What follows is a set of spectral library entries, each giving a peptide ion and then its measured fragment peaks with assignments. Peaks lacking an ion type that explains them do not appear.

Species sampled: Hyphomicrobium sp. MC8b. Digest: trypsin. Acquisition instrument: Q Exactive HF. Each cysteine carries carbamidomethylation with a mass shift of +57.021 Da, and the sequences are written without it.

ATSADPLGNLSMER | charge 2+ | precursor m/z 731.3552
131.082 | 3 int. SA-CO
141.066 | 2 int. SA-H2O
145.097 | 12 a2
155.081 | 8 b2-H2O
158.093 | 1 y1-NH3
159.077 | 9 int. SA
171.076 | 4 int. TS-H2O
171.113 | 1 int. LG
173.092 | 12 b2
175.119 | 16 y1
183.149 | 13 int. PL-CO
189.087 | 1 int. TS
201.124 | 2 int. LS
211.144 | 4 int. PL
213.088 | 3 int. DP
242.113 | 17 b3-H2O
256.092 | 2 int. SAD-H2O
268.165 | 1 int. PLG
274.103 | 15 int. SAD
285.156 | 4 int. LGN
304.162 | 1 y2
313.150 | 4 b4-H2O
375.151 | 3 int. TSAD
382.210 | 2 int. PLGN
428.178 | 1 b5-H2O
435.202 | 1 y3
446.191 | 2 b5
508.761 | 7 y9++
522.234 | 8 y4
635.320 | 7 y5
749.361 | 5 y6
789.355 | 2 y7-NH3
806.383 | 39 y7
919.465 | 12 y8
998.506 | 5 y9-H2O
999.494 | 6 y9-NH3
1016.520 | 100 y9
1114.522 | 1 y10-NH3
1131.549 | 8 y10
1202.571 | 2 y11
1289.620 | 5 y12
Probability: 99%

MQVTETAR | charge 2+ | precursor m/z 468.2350
72.081 | 8 immonium V
74.061 | 5 immonium T
84.045 | 3 immonium E-H2O
101.071 | 3 immonium Q
102.055 | 2 immonium E
104.053 | 100 immonium M
112.087 | 3 immonium R-NH3
158.092 | 6 y1-NH3
173.092 | 2 int. TA
175.119 | 30 y1
183.113 | 9 int. VT-H2O
201.124 | 2 int. VT
229.129 | 3 y2-NH3
231.098 | 5 int. TE
243.080 | 16 b2-NH3
246.156 | 2 y2
260.107 | 28 b2
330.178 | 7 y3-NH3
347.203 | 16 y3
393.709 | 5 y7-H2O++
458.234 | 2 y4-H2O
476.247 | 7 y4
577.294 | 34 y5
658.355 | 3 y6-H2O
676.363 | 42 y6
787.393 | 10 y7-NH3
Probability: 99%